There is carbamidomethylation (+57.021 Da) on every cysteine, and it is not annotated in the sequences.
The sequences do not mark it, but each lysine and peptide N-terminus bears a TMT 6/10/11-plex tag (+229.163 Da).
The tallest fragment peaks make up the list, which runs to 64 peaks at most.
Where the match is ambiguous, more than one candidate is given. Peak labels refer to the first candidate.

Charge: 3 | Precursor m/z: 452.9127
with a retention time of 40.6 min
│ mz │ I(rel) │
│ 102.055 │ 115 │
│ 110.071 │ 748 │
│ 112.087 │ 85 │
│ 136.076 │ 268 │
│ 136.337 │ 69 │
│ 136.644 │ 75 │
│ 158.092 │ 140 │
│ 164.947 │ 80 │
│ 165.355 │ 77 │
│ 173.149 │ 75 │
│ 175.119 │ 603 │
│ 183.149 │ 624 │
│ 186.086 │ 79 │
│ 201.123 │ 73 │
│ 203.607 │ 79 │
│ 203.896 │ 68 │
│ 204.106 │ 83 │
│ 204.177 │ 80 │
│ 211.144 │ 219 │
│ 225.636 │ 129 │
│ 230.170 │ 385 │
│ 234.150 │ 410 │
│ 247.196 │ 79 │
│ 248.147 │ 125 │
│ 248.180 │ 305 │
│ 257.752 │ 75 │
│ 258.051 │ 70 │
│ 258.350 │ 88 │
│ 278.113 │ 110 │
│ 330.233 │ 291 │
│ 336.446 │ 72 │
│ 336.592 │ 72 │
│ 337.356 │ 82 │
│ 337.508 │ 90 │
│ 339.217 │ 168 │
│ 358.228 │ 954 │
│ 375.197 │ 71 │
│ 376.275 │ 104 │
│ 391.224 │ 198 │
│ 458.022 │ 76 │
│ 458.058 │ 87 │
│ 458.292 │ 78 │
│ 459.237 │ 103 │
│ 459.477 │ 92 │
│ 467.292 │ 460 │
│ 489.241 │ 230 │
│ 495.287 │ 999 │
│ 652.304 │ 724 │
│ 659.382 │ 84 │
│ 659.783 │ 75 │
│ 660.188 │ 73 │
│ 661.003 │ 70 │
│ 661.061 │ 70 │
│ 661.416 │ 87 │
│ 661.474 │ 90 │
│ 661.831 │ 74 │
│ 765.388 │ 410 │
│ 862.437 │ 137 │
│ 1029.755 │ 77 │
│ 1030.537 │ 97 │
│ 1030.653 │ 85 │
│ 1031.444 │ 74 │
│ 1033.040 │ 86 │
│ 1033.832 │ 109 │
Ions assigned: 175.119 -> y1+ +R, 375.197 -> y3+ +AE, 489.241 -> y4+ +N, 652.304 -> y5+ +Y, 765.388 -> y6+ +L, 862.437 -> y7+ +P, 358.228 -> b1+ +Q, 495.287 -> b2+ +H, 248.147 -> b2++, 158.092 -> y1-NH3+, 330.233 -> a1+, 467.292 -> a2+, 183.149 -> int. PL-CO, 186.086 -> int. NA, 211.144 -> int. PL, 278.113 -> int. YN, 102.055 -> immonium E, 110.071 -> immonium H, 112.087 -> immonium R-NH3, 136.076 -> immonium Y, 230.170 -> cleaved tag
Rank 1: QHPLYNAER (prob. 0.99)
Chemical formula: C57[13C]4H94N17[15N]O17
Monoisotopic mass: 1355.7149 Da
Bonds covered: 7 of 8
From protein: tRNA N(3)-cytidine methyltransferase METTL6 (Mettl6, Q8BVH9)
Neutral mass: 1355.716 Da
Residues whose order the peaks leave open: A7-E8

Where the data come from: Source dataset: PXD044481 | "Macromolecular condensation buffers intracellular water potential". Source species: Mus musculus. The sample: material: primary lung fibroblasts; tmt channels: control, hypoosmotic, hyperosmotic, low temperature, high temperature (duplicates) mixed in one run. Proteolysis was carried out with trypsin. Instrument = Q Exactive; fragmentation = HCD.